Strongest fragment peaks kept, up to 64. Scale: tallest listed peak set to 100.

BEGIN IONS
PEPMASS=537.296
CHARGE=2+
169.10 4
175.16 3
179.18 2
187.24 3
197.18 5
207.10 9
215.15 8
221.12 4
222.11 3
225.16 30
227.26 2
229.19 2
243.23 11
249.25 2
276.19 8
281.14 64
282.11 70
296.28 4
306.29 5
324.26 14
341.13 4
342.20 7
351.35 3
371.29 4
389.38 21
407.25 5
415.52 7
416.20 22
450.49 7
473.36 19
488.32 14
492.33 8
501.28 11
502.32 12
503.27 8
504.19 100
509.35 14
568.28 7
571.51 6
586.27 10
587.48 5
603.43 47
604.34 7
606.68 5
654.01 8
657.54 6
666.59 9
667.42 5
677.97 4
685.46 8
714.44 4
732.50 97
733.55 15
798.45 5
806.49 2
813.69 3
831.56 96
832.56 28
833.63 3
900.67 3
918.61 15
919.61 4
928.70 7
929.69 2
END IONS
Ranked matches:
- (ac)-LSVEDVLTR (confidence 70%)
- anything else (confidence 30%)
Observed mass: 1072.577 Da
Marked peaks: 175.16: y1 | 276.19: y2 | 389.38: y3 | 488.32: y4 | 603.43: y5 | 732.50: y6 | 831.56: y7 | 416.20: y7^2 | 918.61: y8 | 243.23: b2 | 342.20: b3 | 586.27: b5 | 685.46: b6 | 798.45: b7 | 371.29: y3-18 | 714.44: y6-18 | 900.67: y8-18 | 225.16: b2-18 | 324.26: b3-18 | 568.28: b5-18 | 215.15: a2 | 604.34: y5 iso1 | 733.55: y6 iso1 | 832.56: y7 iso1 | 919.61: y8 iso1

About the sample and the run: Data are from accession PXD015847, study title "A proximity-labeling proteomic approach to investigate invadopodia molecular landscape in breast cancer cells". The sample was sourced from Homo sapiens. Enzymatic digestion was performed using trypsin. The peptides were measured on LTQ Orbitrap Velos. The fragment scans are low resolution (about ±0.5 m/z).